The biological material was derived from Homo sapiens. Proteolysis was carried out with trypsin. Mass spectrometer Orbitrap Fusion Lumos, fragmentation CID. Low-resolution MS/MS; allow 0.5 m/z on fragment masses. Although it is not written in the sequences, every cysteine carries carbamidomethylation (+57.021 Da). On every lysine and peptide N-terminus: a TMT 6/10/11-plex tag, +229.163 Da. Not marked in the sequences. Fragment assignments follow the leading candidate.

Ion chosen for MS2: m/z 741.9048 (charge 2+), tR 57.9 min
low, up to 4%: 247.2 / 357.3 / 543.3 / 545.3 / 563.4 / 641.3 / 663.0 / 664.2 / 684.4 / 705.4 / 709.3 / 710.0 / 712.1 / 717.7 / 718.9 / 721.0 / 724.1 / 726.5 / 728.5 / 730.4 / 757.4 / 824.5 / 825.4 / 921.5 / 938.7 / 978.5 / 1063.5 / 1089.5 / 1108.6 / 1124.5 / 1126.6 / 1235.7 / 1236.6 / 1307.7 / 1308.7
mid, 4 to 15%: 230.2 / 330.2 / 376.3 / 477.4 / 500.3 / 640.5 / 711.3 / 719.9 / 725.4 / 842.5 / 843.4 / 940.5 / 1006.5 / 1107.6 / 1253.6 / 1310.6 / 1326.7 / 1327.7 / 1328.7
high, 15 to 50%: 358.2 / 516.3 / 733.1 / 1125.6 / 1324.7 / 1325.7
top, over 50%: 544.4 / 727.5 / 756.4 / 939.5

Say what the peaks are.
m/z 376.3: y1 +K
m/z 477.4: y2 +T
m/z 640.5: y3 +Y
m/z 727.5: y4 +S
m/z 842.5: y5 +D
m/z 939.5: y6 +P
m/z 1125.6: y7 +W
m/z 563.4: y7++
m/z 358.2: b1 +Q
m/z 544.4: b2 +W
m/z 756.4: b4 +PD
m/z 843.4: b5 +S
m/z 1006.5: b6 +Y
m/z 824.5: y5-H2O
m/z 921.5: y6-H2O
m/z 1089.5: b7-H2O
m/z 330.2: a1
m/z 516.3: a2
m/z 733.1: parent-H2O++
m/z 545.3: b2 isotope
m/z 728.5: y4 isotope
m/z 757.4: b4 isotope
m/z 940.5: y6 isotope
m/z 1126.6: y7 isotope

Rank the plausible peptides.
* QWPDSYTK 0.99

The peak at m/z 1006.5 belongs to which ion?
The peak at m/z 1006.5 comes from b6, that is, the first 6 residues (QWPDSY), charge 1+.